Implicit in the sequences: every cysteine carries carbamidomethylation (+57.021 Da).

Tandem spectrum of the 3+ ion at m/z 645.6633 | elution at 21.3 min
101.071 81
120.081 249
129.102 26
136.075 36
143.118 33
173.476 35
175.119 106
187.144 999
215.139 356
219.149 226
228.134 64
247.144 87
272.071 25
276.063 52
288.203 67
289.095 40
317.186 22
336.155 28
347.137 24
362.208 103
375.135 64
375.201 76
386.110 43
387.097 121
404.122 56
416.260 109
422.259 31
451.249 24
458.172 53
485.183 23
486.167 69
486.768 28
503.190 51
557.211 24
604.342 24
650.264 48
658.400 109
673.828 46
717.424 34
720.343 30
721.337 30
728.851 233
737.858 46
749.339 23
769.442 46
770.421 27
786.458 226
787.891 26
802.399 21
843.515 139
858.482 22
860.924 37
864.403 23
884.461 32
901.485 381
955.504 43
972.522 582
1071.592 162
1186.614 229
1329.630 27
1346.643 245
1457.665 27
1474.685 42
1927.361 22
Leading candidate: TLFVQCDVADQK(+114.04)QLR (prob. 0.99)
Modified residues: a diglycine remnant of ubiquitin on K12; Calculated monoisotopic mass: 1933.9680 Da; Error: +0.0 ppm; Bond coverage: 13 of 14; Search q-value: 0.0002; Measured neutral mass: 1933.968 Da
Ions assigned:
- 101.071: Q immonium
- 120.081: F immonium
- 175.119: y1+
- 187.144: a2+
- 215.139: b2+
- 219.149: int FV-CO
- 228.134: int VQ
- 247.144: int FV
- 276.063: int CD
- 288.203: y2+
- 289.095: int QC
- 362.208: b3+
- 375.135: int CDV
- 375.201: int FVQ
- 404.122: int QCD
- 416.260: y3+
- 451.249: y6++
- 486.768: y7++
- 503.190: int VQCD
- 658.400: y4+
- 673.828: y10++
- 728.851: y11-H2O++
- 737.858: y11++
- 786.458: y5+
- 860.924: y13++
- 884.461: y6-NH3+
- 901.485: y6+
- 955.504: y7-NH3+
- 972.522: y7+
- 1071.592: y8+
- 1186.614: y9+
- 1329.630: y10-NH3+
- 1346.643: y10+

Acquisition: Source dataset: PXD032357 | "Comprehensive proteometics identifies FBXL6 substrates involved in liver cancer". The biological material was derived from Mus musculus. Enzyme used for proteolysis: trypsin. Fragmentation by HCD; spectra measured on Orbitrap Fusion.